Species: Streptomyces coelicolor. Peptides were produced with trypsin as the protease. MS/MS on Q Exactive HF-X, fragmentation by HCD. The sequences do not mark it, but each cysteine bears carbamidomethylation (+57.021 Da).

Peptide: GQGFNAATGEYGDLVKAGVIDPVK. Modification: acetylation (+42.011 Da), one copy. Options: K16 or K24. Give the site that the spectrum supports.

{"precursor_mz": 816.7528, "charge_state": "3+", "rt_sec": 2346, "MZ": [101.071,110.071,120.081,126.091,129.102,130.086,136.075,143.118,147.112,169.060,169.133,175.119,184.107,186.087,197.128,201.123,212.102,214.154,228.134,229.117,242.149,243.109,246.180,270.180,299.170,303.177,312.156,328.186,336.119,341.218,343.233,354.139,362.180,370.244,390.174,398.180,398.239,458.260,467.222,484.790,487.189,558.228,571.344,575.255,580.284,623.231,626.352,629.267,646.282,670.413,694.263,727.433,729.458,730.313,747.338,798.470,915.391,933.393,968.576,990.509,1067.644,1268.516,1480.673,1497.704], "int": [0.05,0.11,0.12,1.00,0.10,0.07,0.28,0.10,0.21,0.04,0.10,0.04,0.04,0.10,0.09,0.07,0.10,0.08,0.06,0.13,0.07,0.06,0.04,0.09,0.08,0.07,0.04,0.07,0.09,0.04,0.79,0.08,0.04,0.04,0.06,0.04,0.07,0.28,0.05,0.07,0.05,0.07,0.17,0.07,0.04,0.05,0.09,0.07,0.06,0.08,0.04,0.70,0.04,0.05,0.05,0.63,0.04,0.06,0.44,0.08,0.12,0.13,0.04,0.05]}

Ion(s) y3 at 343.233, y7 at 727.433 and y8 at 798.470: match for K16, no match for K24. Result: site K16, GQGFNAATGEYGDLVK(ac)AGVIDPVK.

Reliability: almost certain
Peak identities: [(126.091, "imm. K(ac)-NH3"), (343.233, "y3"), (727.433, "y7"), (798.470, "y8"), (968.576, "y9"), (136.075, "imm. Y"), (458.260, "y4"), (147.112, "y1"), (571.344, "y5"), (1268.516, "b13"), (229.117, "internal DL"), (120.081, "imm. F"), (1067.644, "y10"), (143.118, "imm. K(ac)"), (186.087, "b2"), (129.102, "y1-H2O"), (169.133, "internal PV-CO"), (270.180, "internal VK(ac)"), (197.128, "internal PV"), (336.119, "internal YGD"), (670.413, "y6"), (214.154, "internal K(ac)A-CO"), (299.170, "internal K(ac)AG"), (242.149, "internal K(ac)A"), (484.790, "y9^2+"), (558.228, "b6-NH3"), (201.123, "internal DL-CO"), (629.267, "b7-NH3"), (130.086, "y1-NH3"), (328.186, "internal DLV"), (575.255, "b6"), (398.239, "internal VK(ac)AG"), (390.174, "b4"), (228.134, "internal AGV"), (243.109, "b3"), (101.071, "imm. Q"), (747.338, "b8"), (487.189, "b5-NH3"), (730.313, "b8-NH3"), (341.218, "internal VK(ac)A"), (312.156, "internal DPV"), (915.391, "b10-H2O"), (246.180, "y2"), (1480.673, "b15"), (169.060, "b2-NH3"), (362.180, "a4")]